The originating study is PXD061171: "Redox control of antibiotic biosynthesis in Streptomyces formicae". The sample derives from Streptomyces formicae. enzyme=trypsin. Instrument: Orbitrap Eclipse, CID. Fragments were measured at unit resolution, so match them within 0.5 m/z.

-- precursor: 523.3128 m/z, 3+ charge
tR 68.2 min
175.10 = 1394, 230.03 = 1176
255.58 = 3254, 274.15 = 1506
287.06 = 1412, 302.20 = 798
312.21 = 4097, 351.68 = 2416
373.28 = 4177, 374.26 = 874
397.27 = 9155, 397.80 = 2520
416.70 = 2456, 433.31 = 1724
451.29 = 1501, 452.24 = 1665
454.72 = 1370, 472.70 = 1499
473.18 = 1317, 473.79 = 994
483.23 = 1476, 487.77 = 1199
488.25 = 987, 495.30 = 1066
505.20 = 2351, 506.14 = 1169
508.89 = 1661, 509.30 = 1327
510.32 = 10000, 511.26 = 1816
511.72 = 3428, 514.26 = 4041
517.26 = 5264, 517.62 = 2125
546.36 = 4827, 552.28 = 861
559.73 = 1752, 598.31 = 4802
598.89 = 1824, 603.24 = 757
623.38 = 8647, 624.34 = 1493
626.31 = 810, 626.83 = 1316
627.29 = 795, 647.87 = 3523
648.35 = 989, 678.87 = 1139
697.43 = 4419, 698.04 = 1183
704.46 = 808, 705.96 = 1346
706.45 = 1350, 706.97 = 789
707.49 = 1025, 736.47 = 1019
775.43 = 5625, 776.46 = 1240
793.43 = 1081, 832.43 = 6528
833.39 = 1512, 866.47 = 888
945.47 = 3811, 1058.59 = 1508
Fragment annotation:
y1	175.10
y4++	255.58
y2	274.15
b4++	302.20
y5++	312.21
y3	373.28
y3 isotope	374.26
y7++	397.27
b7++	416.70
b2	433.31
y8++	454.72
b8++	473.18
y9++	483.23
y4	510.32
y4 isotope	511.26
y10++	511.72
parent-H2O+++	517.26
b3	546.36
b10++	598.31
b4	603.24
y5	623.38
y5 isotope	624.34
b11++	647.87
b12++	697.43
y6	736.47
b6	775.43
b6 isotope	776.46
y7	793.43
b7	832.43
b7 isotope	833.39
b8	945.47
b9	1058.59
Candidates:
- [+304.2071]-AGIGGDGLLHVVR, secure, 99%
Elemental formula: C63[13C]7H119N19[15N]2O19; Monoisotopic mass: 1566.9167 Da; Error: -0.1 ppm; Intensity explained: 70%; Backbone bonds with an ion: 11 of 12; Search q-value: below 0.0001; From protein: Diaminopimelate epimerase (dapF, A0A291QHA8); Location: 42-54; Order not fixed by the main ion series: A1-G2